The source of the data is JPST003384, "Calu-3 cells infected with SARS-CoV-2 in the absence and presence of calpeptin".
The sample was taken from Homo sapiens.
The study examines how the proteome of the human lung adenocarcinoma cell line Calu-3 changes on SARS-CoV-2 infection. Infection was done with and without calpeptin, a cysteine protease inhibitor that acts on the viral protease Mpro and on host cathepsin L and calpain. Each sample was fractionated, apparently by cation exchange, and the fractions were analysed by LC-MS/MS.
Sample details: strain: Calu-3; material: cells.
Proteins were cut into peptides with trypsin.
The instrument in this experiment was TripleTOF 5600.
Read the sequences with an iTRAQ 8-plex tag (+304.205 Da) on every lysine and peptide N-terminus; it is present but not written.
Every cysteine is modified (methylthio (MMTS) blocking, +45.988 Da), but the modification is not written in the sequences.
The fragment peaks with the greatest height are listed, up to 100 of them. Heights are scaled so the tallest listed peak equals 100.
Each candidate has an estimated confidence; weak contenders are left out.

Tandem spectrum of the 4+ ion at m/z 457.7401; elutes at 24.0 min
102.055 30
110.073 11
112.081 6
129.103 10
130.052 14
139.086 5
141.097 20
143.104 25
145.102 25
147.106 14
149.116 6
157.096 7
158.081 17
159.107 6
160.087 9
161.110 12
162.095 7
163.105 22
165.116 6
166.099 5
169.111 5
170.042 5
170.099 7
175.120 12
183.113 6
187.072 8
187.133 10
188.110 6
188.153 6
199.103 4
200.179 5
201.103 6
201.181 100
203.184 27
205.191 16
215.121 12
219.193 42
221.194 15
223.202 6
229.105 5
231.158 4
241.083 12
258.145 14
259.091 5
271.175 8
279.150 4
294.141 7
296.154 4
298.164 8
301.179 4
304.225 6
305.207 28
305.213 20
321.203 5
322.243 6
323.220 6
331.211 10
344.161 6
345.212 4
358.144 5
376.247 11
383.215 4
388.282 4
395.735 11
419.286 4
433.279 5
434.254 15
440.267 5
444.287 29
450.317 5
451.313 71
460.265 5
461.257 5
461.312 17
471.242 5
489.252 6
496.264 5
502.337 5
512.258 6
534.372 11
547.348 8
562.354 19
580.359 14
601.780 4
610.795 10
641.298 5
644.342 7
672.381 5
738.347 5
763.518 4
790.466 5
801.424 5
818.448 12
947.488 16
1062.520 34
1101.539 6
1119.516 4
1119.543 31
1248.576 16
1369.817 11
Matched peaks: y1 +K 451.313, y2 +E 580.359, b1 +R 461.312, b1++ 231.158, b3++ +PM 345.212, b4 +E 818.448, b5 +E 947.488, b6 +D 1062.520, b7 +G 1119.543, b8 +E 1248.576, y2-H2O 562.354, b2-NH3++ 271.175, b3-NH3 672.381, b4-NH3 801.424, b7-H2O 1101.539, PME internal 358.144, E immonium 102.055, whole tag 305.213
Interpretation: RPMEEDGEEK (confidence 99%)
Chemical formula: C62[13C]14H126N20[15N]2O27S | Error: +1.0 ppm | Backbone bonds with an ion: 8 of 9 | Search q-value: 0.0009 | Protein match: Interleukin enhancer-binding factor 3 (ILF3, Q12906) | Measured neutral mass: 1826.931 Da